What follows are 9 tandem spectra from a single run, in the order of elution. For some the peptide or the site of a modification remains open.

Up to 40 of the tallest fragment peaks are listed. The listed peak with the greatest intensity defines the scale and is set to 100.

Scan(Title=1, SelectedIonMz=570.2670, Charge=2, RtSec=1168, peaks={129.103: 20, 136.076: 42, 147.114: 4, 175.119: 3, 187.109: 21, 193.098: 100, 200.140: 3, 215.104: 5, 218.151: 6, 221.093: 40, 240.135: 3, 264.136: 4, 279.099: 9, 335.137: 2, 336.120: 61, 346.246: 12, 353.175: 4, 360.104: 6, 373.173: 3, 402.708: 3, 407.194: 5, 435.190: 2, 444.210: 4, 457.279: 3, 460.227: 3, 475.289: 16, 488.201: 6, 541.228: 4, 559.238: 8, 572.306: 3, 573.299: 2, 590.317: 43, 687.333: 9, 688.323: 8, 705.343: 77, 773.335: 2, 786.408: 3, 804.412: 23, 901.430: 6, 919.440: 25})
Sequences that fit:
#1 GYN(+0.98)VN(+0.98)DEKAK	0.99
Peak assignments:
m/z 129.103: y1-H2O
m/z 136.076: Imm-Y
m/z 147.114: y1
m/z 187.109: internal N(+0.98)V-CO
m/z 193.098: a2
m/z 200.140: y2-H2O
m/z 215.104: internal N(+0.98)V
m/z 218.151: y2
m/z 221.093: b2
m/z 279.099: internal YN(+0.98)
m/z 336.120: b3
m/z 346.246: y3
m/z 353.175: y6++
m/z 360.104: internal N(+0.98)DE
m/z 373.173: internal DEK
m/z 402.708: y7++
m/z 407.194: a4
m/z 435.190: b4
m/z 444.210: internal DEKA
m/z 457.279: y4-H2O
m/z 460.227: y8++
m/z 475.289: y4
m/z 488.201: internal N(+0.98)DEK
m/z 572.306: y5-H2O
m/z 590.317: y5
m/z 687.333: y6-H2O
m/z 688.323: y6-NH3
m/z 705.343: y6
m/z 786.408: y7-H2O
m/z 804.412: y7
m/z 901.430: y8-H2O
m/z 919.440: y8

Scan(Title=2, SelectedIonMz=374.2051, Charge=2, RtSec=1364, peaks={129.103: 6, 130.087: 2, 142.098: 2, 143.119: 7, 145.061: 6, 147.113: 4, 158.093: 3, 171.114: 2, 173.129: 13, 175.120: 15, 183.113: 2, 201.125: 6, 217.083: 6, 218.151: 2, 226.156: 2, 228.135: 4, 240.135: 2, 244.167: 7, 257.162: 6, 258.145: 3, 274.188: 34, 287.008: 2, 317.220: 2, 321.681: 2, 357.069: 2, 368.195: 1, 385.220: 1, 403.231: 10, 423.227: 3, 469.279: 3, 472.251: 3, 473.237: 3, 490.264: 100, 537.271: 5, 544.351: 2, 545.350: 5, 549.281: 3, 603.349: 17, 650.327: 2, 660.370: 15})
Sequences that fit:
#1 SGISEVR	0.99
Peak assignments:
m/z 143.119: internal GI-CO
m/z 145.061: b2
m/z 158.093: y1-NH3
m/z 171.114: internal GI
m/z 173.129: internal IS-CO
m/z 175.120: y1
m/z 183.113: internal IS-H2O
m/z 201.125: internal IS
m/z 217.083: internal SE
m/z 240.135: b3-H2O
m/z 257.162: y2-NH3
m/z 258.145: b3
m/z 274.188: y2
m/z 321.681: y6-H2O++
m/z 385.220: y3-H2O
m/z 403.231: y3
m/z 472.251: y4-H2O
m/z 473.237: y4-NH3
m/z 490.264: y4
m/z 603.349: y5
m/z 660.370: y6

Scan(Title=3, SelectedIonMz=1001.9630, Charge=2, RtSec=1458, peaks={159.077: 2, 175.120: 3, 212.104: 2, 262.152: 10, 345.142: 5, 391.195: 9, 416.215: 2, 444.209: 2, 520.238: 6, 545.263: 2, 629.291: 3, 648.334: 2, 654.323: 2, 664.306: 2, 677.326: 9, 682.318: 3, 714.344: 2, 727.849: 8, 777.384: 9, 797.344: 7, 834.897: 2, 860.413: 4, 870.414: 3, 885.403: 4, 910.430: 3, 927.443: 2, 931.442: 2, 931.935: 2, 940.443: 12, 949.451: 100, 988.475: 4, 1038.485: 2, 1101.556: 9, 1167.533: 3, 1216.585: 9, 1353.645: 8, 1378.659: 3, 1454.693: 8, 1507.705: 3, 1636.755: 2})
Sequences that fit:
#1 GTADVTHDLQEM(+57.02)KEESR	0.70
Peak assignments:
m/z 159.077: b2
m/z 175.120: y1
m/z 212.104: b3-H2O
m/z 262.152: y2
m/z 345.142: b4
m/z 391.195: y3
m/z 416.215: a5
m/z 444.209: b5
m/z 520.238: y4
m/z 545.263: b6
m/z 648.334: y5
m/z 654.323: a7
m/z 664.306: b7-H2O
m/z 682.318: b7
m/z 797.344: b8
m/z 910.430: b9
m/z 1038.485: b10
m/z 1167.533: b11

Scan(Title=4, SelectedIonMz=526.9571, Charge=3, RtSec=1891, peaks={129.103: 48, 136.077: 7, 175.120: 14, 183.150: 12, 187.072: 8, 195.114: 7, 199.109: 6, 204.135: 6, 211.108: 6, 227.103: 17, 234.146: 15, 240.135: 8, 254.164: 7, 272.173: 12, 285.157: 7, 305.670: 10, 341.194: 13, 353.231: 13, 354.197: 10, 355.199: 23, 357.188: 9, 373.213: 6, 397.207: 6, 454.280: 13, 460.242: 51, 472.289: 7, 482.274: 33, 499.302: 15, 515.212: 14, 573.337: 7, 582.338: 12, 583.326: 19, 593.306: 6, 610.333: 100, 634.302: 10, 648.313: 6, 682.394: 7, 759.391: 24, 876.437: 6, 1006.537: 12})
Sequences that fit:
#1 RPVEQPLGEIPEKS	0.99
Peak assignments:
m/z 187.072: internal GE
m/z 199.109: internal PE-CO
m/z 227.103: internal PE
m/z 234.146: y2
m/z 254.164: b2
m/z 305.670: b5++
m/z 353.231: b3
m/z 354.197: b6++
m/z 355.199: internal PEK
m/z 397.207: internal PLGE
m/z 454.280: a4
m/z 460.242: y4
m/z 482.274: b4
m/z 582.338: a5
m/z 593.306: b5-NH3
m/z 610.333: b5
m/z 759.391: y7
m/z 1006.537: b9

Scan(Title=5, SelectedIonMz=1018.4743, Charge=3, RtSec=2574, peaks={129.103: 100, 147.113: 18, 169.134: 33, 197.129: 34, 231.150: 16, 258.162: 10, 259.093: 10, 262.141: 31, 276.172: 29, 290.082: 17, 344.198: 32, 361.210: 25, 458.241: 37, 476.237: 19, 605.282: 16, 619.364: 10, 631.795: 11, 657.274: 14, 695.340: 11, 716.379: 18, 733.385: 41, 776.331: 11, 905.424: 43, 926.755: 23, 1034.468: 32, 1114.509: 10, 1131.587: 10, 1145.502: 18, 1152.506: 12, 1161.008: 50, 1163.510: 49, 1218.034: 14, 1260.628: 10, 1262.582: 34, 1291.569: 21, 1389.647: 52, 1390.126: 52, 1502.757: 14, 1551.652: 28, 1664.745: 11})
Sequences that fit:
#1 KFPVFNPATEEELC(+57.02)Q(+0.98)VEEGDKEDVDK	0.99
Peak assignments:
m/z 129.103: y1-H2O
m/z 147.113: y1
m/z 169.134: internal PV-CO
m/z 197.129: internal PV
m/z 258.162: b2-H2O
m/z 259.093: internal EE
m/z 262.141: y2
m/z 276.172: b2
m/z 290.082: internal C(+57.02)Q(+0.98)
m/z 344.198: internal FPV
m/z 361.210: y3
m/z 458.241: internal PVFN
m/z 476.237: y4
m/z 605.282: y5
m/z 619.364: b5
m/z 631.795: y11++
m/z 657.274: internal PATEEE
m/z 695.340: b12++
m/z 716.379: b6-NH3
m/z 776.331: y13++
m/z 905.424: y8
m/z 926.755: y24+++
m/z 1034.468: y9
m/z 1131.587: b10
m/z 1145.502: y10-H2O
m/z 1152.506: b20-NH3++
m/z 1163.510: y10
m/z 1218.034: y21++
m/z 1260.628: b11
m/z 1262.582: y11
m/z 1291.569: y22++
m/z 1502.757: b13
m/z 1551.652: y13
m/z 1664.745: y14

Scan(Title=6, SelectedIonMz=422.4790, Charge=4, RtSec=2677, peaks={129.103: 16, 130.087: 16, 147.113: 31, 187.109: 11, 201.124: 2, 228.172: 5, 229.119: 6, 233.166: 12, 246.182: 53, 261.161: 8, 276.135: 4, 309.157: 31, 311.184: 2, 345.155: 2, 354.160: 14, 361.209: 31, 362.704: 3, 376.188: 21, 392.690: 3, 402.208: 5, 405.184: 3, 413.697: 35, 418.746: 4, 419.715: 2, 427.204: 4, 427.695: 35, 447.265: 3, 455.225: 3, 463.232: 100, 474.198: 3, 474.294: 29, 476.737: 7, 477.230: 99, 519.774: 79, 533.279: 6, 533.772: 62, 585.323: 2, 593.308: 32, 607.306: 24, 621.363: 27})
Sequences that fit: no confident match

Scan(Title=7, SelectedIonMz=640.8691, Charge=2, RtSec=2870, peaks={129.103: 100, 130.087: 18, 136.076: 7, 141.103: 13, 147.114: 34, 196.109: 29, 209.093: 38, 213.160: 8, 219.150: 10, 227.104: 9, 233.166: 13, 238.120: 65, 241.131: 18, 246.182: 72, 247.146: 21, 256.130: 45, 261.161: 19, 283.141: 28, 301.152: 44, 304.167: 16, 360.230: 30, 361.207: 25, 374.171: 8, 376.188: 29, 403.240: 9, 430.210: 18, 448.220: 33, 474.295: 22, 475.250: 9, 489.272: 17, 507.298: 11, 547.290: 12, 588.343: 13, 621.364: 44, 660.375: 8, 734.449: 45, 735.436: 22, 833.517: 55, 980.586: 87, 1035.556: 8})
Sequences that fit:
#1 (+57.02)-DKFVIFLDVK	0.60
#2 DK(+57.02)FVIFLDVK	0.10
Peak assignments for the first candidate:
m/z 129.103: y1-H2O
m/z 130.087: y1-NH3
m/z 147.114: y1
m/z 213.160: internal VI
m/z 219.150: internal FV-CO
m/z 233.166: internal IF-CO
m/z 246.182: y2
m/z 247.146: internal FV
m/z 261.161: internal IF
m/z 283.141: b2-H2O
m/z 301.152: b2
m/z 360.230: internal FVI
m/z 361.207: y3
m/z 376.188: internal FLD
m/z 430.210: b3-H2O
m/z 448.220: b3
m/z 474.295: y4
m/z 489.272: internal IFLD
m/z 507.298: internal FVIF
m/z 547.290: b4
m/z 621.364: y5
m/z 660.375: b5
m/z 734.449: y6
m/z 833.517: y7
m/z 980.586: y8
m/z 1035.556: b8

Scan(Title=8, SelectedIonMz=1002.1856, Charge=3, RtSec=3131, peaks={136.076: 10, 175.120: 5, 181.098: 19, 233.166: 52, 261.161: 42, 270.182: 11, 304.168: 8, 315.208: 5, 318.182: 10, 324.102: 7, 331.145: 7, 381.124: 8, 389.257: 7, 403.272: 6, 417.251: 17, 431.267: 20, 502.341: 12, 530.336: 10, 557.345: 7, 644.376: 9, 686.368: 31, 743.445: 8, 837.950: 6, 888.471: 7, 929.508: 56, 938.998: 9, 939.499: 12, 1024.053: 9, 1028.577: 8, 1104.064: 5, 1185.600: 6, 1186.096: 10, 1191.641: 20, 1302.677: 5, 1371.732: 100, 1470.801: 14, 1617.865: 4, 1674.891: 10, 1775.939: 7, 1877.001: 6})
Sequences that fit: no confident match

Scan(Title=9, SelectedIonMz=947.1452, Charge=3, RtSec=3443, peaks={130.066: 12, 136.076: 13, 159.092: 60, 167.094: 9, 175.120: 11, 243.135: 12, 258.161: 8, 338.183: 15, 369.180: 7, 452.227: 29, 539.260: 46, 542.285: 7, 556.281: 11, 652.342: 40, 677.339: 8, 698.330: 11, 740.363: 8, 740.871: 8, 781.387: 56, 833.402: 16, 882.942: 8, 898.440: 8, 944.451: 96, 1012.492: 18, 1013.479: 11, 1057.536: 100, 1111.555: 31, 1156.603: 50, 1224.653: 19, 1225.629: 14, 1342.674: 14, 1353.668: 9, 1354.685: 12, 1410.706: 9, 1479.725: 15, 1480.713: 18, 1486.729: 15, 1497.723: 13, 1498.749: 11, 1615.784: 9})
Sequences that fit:
#1 FNEIH(+57.02)SLNVLEGSWVLYELSNYR	0.50
#2 (+57.02)-FNEIHSLNVLEGSWVLYELSNYR	0.10
#3 FNE(+57.02)IHSLNVLEGSWVLYELSNYR	0.05
Peak assignments for the first candidate:
m/z 136.076: Imm-Y
m/z 159.092: Imm-W
m/z 175.120: y1
m/z 243.135: internal EI
m/z 338.183: y2
m/z 452.227: y3
m/z 539.260: y4
m/z 556.281: b9++
m/z 652.342: y5
m/z 677.339: b11++
m/z 698.330: b5
m/z 740.363: b13-H2O++
m/z 740.871: b13-H2O++ iso1
m/z 781.387: y6
m/z 833.402: b14-H2O++
m/z 882.942: b15-H2O++
m/z 898.440: b7
m/z 944.451: y7
m/z 1012.492: b8
m/z 1057.536: y8
m/z 1111.555: b9
m/z 1156.603: y9
m/z 1224.653: b10
m/z 1342.674: y10
m/z 1353.668: b11
m/z 1410.706: b12
m/z 1479.725: b13-H2O
m/z 1480.713: b13-NH3
m/z 1486.729: y12
m/z 1497.723: b13
m/z 1615.784: y13

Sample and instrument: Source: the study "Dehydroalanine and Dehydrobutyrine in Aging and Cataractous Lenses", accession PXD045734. Organism(s): Homo sapiens. The study quantifies dehydroalanine and dehydrobutyrine modifications on human lens proteins as a function of donor age and age-related nuclear cataract. Lenses from donors of different age groups, with or without cataract, were dissected into regions and fractionated by solubility before label-free proteomics. Recorded for this sample: material: lens fiber cells; extract: urea-insoluble fraction; lens region: inner nucleus. Digested with trypsin. Instrument and fragmentation method: Q Exactive, HCD.